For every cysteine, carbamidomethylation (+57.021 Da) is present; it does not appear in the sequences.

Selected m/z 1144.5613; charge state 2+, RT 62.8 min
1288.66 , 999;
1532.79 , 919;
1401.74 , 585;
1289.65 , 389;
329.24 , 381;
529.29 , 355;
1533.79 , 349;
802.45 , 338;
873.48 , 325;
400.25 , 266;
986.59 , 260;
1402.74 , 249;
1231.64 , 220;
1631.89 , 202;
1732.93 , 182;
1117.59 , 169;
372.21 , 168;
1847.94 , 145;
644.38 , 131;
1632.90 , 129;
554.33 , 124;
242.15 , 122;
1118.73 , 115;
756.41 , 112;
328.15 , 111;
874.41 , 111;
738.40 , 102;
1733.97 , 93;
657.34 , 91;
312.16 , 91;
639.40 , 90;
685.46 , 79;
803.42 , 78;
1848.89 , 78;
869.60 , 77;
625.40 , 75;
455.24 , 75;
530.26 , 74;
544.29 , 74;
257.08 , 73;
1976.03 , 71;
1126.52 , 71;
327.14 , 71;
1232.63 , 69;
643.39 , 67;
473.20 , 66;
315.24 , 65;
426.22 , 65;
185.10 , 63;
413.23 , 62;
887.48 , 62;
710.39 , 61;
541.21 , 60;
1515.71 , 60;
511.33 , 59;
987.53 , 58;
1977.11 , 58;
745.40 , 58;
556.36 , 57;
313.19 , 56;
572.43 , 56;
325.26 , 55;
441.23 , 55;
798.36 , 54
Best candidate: AIGAGADTVMLGNMLAGTDEAPGR 0.99
Mods: none
Calculated monoisotopic mass: 2287.0937 Da
Mass error: +6.3 ppm
Explained intensity: 84%
Cleavages seen: 19 of 23
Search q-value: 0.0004
Measured neutral mass: 2287.108 Da
Order taken from the database: A1-I2, G5-A6, P22-R24
Annotation:
1288.66 , 999 "y13";
1532.79 , 919 "y15";
1401.74 , 585 "y14";
1289.65 , 389 "y13 iso1";
329.24 , 381 "y3";
529.29 , 355 "y5";
1533.79 , 349 "y15 iso1";
802.45 , 338 "y8";
873.48 , 325 "y9";
400.25 , 266 "y4";
986.59 , 260 "y10";
1402.74 , 249 "y14 iso1";
1231.64 , 220 "y12";
1631.89 , 202 "y16";
1732.93 , 182 "y17";
1117.59 , 169 "y11";
372.21 , 168 "unknown";
1847.94 , 145 "y18";
644.38 , 131 "y6";
1632.90 , 129 "y16 iso1";
554.33 , 124 "unknown";
242.15 , 122 "b3";
1118.73 , 115 "y11 iso1";
756.41 , 112 "b9";
328.15 , 111 "unknown";
874.41 , 111 "y9 iso1";
738.40 , 102 "b9-18";
1733.97 , 93 "y17 iso1";
657.34 , 91 "b8";
312.16 , 91 "y3-17";
639.40 , 90 "b8-18";
685.46 , 79 "unknown";
803.42 , 78 "y8 iso1";
1848.89 , 78 "y18 iso1";
869.60 , 77 "b10-18";
625.40 , 75 "unknown";
455.24 , 75 "unknown";
530.26 , 74 "y5 iso1";
544.29 , 74 "unknown";
257.08 , 73 "unknown";
1976.03 , 71 "y20";
1126.52 , 71 "unknown";
327.14 , 71 "unknown";
1232.63 , 69 "y12 iso1";
643.39 , 67 "unknown";
473.20 , 66 "unknown";
315.24 , 65 "unknown";
426.22 , 65 "unknown";
185.10 , 63 "b2";
413.23 , 62 "a6";
887.48 , 62 "b10";
710.39 , 61 "unknown";
541.21 , 60 "unknown";
1515.71 , 60 "unknown";
511.33 , 59 "y5-18";
987.53 , 58 "y10 iso1";
1977.11 , 58 "y20 iso1";
745.40 , 58 "y7";
556.36 , 57 "b7";
313.19 , 56 "unknown";
572.43 , 56 "unknown";
325.26 , 55 "unknown";
441.23 , 55 "b6";
798.36 , 54 "unknown"

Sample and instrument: The origin of the sample is Trypanosoma brucei. Conditions of this sample: strain: procyclic form 29-13; material: mitochondrial extract; extract: streptavidin pulldown of biotinylated proteins; genotype: parental (no TurboID). The protease here was trypsin. Instrument = Orbitrap Fusion Lumos; fragmentation = HCD. The fragment scans are low resolution (about ±0.5 m/z).